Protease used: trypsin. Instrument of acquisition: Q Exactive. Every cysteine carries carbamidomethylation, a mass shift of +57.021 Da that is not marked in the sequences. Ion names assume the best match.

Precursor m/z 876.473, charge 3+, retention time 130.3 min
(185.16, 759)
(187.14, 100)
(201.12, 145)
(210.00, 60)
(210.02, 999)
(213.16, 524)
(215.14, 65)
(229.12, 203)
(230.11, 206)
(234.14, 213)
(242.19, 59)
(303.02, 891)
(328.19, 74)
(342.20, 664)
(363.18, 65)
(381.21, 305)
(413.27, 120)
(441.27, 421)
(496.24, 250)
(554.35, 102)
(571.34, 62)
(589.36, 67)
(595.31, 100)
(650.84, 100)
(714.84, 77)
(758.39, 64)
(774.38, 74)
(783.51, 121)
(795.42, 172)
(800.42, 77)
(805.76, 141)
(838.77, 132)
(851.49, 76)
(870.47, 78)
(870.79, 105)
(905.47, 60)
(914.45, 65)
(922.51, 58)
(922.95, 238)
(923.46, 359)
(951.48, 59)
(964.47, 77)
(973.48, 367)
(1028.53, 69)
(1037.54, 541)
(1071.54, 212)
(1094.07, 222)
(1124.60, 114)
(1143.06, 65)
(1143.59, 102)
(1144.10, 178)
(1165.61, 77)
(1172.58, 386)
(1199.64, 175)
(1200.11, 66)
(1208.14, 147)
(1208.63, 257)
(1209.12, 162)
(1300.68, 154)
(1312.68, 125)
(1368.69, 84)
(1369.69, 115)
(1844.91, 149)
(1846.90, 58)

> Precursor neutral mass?
From (m/z − 1.00728) × 3 we get 2626.397 Da.

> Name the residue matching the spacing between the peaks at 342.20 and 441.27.
The residue mass of valine (V) is 99.07, which matches the gap of 99.07.

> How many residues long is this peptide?
23 residues.

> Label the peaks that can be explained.
234.14 -> y2 +SK | 381.21 -> y3 +F | 496.24 -> y4 +D | 595.31 -> y5 +V | 795.42 -> y7 +SL | 1071.54 -> y9 +FE | 1172.58 -> y10 +T | 1300.68 -> y11 +K | 650.84 -> y11(2+) | 758.39 -> y13(2+) +SQ | 1844.91 -> y16 +PMT | 922.95 -> y16(2+) | 973.48 -> y17(2+) +T | 1037.54 -> y18(2+) +K | 1094.07 -> y19(2+) +I | 1143.59 -> y20(2+) +V | 1208.14 -> y21(2+) +E | 805.76 -> y21(3+) | 838.77 -> y22(3+) +V | 213.16 -> b2 +LV | 342.20 -> b3 +E | 441.27 -> b4 +V | 554.35 -> b5 +I | 783.51 -> b7 +KT | 914.45 -> y16-17(2+) | 964.47 -> y17-18(2+) | 1028.53 -> y18-18(2+) | 185.16 -> a2 | 413.27 -> a4 | 870.47 -> p-18(3+) | 870.79 -> p-17(3+) | 201.12 -> int SL | 229.12 -> int VE | 242.19 -> int IK | 328.19 -> int VEV | 923.46 -> y16(2+) M+1 | 1144.10 -> y20(2+) M+1 | 1208.63 -> y21(2+) M+1

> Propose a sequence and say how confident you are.
LVEVIKTPMTSQKTFESLVDFSK
Assignment confidence: high
Next best: none